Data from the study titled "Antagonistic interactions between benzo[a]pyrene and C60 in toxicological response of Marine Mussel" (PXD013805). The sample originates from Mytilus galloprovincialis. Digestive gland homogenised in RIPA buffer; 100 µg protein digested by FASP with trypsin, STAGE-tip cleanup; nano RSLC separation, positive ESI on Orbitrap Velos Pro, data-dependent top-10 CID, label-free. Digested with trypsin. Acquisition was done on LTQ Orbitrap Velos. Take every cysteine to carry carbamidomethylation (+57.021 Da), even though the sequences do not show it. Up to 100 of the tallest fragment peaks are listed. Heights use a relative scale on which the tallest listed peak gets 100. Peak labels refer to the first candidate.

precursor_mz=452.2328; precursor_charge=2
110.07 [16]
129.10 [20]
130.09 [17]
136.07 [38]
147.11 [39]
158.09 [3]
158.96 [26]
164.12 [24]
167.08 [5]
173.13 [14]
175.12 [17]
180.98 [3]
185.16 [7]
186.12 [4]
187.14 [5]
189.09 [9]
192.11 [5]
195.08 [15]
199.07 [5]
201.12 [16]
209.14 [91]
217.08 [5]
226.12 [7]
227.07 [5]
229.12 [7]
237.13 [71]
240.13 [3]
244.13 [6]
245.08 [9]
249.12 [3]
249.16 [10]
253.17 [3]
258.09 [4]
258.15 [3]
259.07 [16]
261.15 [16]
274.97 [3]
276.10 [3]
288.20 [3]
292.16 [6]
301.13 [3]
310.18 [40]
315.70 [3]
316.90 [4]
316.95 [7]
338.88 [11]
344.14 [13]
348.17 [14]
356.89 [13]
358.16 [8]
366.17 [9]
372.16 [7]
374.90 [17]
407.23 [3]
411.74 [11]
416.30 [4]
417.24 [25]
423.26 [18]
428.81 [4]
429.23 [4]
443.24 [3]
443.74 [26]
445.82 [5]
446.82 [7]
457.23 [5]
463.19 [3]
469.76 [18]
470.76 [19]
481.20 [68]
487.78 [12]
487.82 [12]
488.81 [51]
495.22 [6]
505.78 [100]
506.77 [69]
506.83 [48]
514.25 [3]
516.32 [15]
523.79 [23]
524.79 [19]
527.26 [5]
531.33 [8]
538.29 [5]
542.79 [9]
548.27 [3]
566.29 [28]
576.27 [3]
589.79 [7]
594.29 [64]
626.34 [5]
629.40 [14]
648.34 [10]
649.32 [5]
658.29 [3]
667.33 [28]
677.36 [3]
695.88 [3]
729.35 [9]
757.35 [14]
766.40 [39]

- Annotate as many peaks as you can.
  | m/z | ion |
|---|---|
| 147.11 | y1 +K |
| 310.18 | y2 +Y |
| 423.26 | y3 +L |
| 538.29 | y4 +D |
| 667.33 | y5 +E |
| 766.40 | y6 +V |
| 237.13 | b2 +HV |
| 366.17 | b3 +E |
| 481.20 | b4 +D |
| 594.29 | b5 +L |
| 757.35 | b6 +Y |
| 129.10 | y1-H2O |
| 130.09 | y1-NH3 |
| 292.16 | y2-H2O |
| 649.32 | y5-H2O |
| 348.17 | b3-H2O |
| 463.19 | b4-H2O |
| 576.27 | b5-H2O |
| 209.14 | a2 |
| 566.29 | a5 |
| 729.35 | a6 |
| 358.16 | internal EDL |
| 457.23 | internal VEDL |
| 110.07 | immonium H |
| 136.07 | immonium Y |

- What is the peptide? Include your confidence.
  HVEDLYK (prob. 99%)

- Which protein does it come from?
  CLIC N-terminal domain-containing protein (MGAL_10B092320A, A0A8B6C045), residues 133 to 139; the same sequence is also encoded elsewhere (other genes: 1).

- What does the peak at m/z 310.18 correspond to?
  The signal at m/z 310.18 corresponds to y2, namely the last 2 residues (YK), charge 1+.